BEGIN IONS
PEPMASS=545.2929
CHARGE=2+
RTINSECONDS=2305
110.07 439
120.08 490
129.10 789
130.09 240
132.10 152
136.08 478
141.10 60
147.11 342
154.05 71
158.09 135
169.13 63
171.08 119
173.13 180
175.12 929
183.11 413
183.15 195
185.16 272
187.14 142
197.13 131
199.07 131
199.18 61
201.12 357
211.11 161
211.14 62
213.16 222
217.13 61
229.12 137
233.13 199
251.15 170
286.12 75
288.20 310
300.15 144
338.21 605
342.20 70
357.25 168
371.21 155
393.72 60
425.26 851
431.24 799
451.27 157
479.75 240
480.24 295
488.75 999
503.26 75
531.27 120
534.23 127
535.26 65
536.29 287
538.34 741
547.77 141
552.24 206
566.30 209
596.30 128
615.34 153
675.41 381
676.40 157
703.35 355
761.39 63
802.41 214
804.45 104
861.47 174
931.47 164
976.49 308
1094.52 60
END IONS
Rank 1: LN(deam)GEHLHIR
Confidence in the match: 99%
Molecular formula: C47H76N16O14
Share of listed intensity explained: 52%
Protein match: Mitogen-activated protein kinase kinase kinase 14 (MAP3K14, Q99558)
Species: Homo sapiens
Identified fragments: 488.75 [y8++]; 175.12 [y1]; 425.26 [y3]; 431.24 [y7++]; 538.34 [y4]; 338.21 [y5++]; 110.07 [imm H]; 675.41 [y5]; 201.12 [a2]; 288.20 [y2]; 976.49 [y8]; 536.29 [precursor-H2O++]; 479.75 [y8-H2O++]; 552.24 [b5]; 861.47 [y7]; 251.15 [internal HL]; 211.11 [b2-H2O]; 229.12 [b2]; 158.09 [y1-NH3]; 534.23 [b5-H2O]; 804.45 [y6]; 393.72 [y6-H2O++]

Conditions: The sample was sourced from Homo sapiens. The data were collected using HCD fragmentation.